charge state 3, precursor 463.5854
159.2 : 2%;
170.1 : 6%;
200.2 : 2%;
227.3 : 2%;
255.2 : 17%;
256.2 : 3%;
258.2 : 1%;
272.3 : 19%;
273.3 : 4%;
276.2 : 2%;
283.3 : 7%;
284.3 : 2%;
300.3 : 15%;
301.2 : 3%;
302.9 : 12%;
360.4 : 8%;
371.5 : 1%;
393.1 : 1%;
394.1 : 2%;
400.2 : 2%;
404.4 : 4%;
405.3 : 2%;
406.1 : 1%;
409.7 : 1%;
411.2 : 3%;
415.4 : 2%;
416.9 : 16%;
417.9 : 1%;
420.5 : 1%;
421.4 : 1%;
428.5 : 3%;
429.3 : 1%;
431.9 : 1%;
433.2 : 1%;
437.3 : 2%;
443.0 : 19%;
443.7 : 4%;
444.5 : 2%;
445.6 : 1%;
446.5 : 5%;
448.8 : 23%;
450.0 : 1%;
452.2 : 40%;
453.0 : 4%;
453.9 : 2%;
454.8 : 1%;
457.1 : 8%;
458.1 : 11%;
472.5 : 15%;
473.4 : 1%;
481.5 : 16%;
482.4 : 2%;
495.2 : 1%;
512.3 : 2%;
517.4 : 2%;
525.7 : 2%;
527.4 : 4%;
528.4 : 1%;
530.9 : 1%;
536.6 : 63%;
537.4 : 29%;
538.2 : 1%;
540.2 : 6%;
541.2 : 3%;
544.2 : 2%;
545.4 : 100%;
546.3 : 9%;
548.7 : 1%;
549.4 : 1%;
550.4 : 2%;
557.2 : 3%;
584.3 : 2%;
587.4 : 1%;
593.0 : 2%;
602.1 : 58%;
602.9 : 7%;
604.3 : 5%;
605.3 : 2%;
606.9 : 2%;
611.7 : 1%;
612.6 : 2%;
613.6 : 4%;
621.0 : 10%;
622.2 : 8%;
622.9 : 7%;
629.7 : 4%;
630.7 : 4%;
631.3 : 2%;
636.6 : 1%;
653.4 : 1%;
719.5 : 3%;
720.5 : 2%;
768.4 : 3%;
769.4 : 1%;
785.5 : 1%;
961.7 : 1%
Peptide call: WLQELDSLKEK (high, 99%)
Elemental formula: C63H101N15O20 | Share of listed intensity explained: 42% | Backbone bonds with an ion: 8 of 10 | Order not fixed by the main ion series: K9-K11
Explained peaks: 272.3 = a(2); 300.3 = b(2); 302.9 = y(5)++; 360.4 = y(6)++; 404.4 = y(3); 411.2 = b(3)-NH3; 416.9 = y(7)++; 472.5 = y(8)-H2O++; 481.5 = y(8)++; 517.4 = y(4); 540.2 = b(4)-NH3; 541.2 = b(4)-NH3 isotope; 545.4 = y(9)++; 602.1 = y(10)++; 604.3 = y(5); 605.3 = y(5) isotope; 719.5 = y(6); 720.5 = y(6) isotope

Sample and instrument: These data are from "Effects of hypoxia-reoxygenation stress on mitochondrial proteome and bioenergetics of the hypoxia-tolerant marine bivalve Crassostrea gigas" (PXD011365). Organism of origin: Magallana gigas. enzyme=trypsin. Fragment tolerance: 0.5 m/z.